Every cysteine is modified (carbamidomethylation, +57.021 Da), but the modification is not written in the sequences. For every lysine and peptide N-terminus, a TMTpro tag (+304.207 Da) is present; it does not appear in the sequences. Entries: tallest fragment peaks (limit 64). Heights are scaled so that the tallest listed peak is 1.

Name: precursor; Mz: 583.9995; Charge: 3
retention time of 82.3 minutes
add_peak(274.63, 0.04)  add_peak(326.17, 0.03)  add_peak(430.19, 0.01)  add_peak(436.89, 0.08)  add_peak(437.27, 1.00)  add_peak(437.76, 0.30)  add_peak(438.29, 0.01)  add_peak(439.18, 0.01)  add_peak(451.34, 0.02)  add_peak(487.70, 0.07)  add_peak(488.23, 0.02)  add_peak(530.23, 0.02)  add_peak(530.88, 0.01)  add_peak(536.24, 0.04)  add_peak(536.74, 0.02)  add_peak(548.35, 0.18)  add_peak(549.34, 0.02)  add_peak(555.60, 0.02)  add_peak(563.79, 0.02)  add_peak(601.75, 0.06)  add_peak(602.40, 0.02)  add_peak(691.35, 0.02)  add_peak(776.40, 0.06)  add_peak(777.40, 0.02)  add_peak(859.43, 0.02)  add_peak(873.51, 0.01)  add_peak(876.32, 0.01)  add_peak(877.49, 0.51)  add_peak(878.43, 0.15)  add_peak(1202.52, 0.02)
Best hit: LDGTWPPMPK - very strong, 99%
PTMs: only the fixed ones | Chemical formula: C69[13C]14H130N14[15N]4O20S | Monoisotopic mass: 1748.9781 Da | Share of listed intensity explained: 79% | Cleavages seen: 6 of 9 | Source protein: Uncharacterized protein (KY5_6403c, A0A291QI82) | Location: 83-92 | Species: Streptomyces formicae | Observed mass: 1748.977 Da | Residues the ladder does not order: L1-T4
Fragment ions: y(2) 2+ 274.63 | y(5) 2+ 437.27 | y(1) 451.34 | b(6) 2+ 487.70 | y(6) 2+ 530.23 | b(7) 2+ 536.24 | y(2) 548.35 | y(2) 13C 549.34 | b(8) 2+ 601.75 | b(4) 691.35 | y(4) 776.40 | y(4) 13C 777.40 | b(5)-H2O 859.43 | y(5) 873.51 | b(5) 877.49 | b(5) 13C 878.43

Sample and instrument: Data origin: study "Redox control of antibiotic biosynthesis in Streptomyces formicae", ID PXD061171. Taxon: Streptomyces formicae. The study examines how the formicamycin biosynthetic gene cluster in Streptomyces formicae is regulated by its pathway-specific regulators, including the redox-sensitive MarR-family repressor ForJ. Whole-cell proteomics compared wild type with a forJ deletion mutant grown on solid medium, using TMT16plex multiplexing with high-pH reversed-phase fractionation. Sample details: material: whole-cell biomass; medium: SFM agar; time: 5 days growth. Protein digestion was performed with trypsin. Acquisition details: instrument Orbitrap Eclipse, fragmentation CID. MS2 resolution: low (0.5 m/z tolerance).